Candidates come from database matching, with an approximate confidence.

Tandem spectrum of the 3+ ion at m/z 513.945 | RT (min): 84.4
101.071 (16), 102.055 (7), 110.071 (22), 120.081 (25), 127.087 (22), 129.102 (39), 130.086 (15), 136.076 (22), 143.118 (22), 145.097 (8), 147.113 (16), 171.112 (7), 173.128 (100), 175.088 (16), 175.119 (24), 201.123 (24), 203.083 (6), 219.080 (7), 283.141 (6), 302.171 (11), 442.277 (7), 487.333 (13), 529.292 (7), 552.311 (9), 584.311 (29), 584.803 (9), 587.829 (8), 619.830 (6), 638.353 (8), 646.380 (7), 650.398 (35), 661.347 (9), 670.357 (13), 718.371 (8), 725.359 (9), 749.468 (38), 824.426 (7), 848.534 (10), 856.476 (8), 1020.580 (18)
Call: TVTAM[Oxidation]D[Carbamidomethyl]VVYALKR
ID confidence: fairly high, 90%
Matched intensity: 57%
Backbone bonds with an ion: 9 of 12
Order taken from the database: T1-V2, A10-K12
Peak assignments:
136.076 → Imm-Y
173.128 → a2
175.119 → y1
201.123 → b2
219.080 → internal-AM[Oxidation]
302.171 → b3
487.333 → y4
552.311 → y9-64^2
584.311 → y9^2
587.829 → y10-64^2
619.830 → y10^2
638.353 → y11-64^2
650.398 → y5
661.347 → y11-18^2
670.357 → y11^2
749.468 → y6
848.534 → y7
1020.580 → y8

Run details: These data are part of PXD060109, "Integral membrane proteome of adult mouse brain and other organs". Sampled organism(s): Mus musculus. Experimental condition: genotype: wild type; material: bladder; extract: integral membrane fraction (carbonate-extracted); time: adult. The peptides result from digestion with trypsin.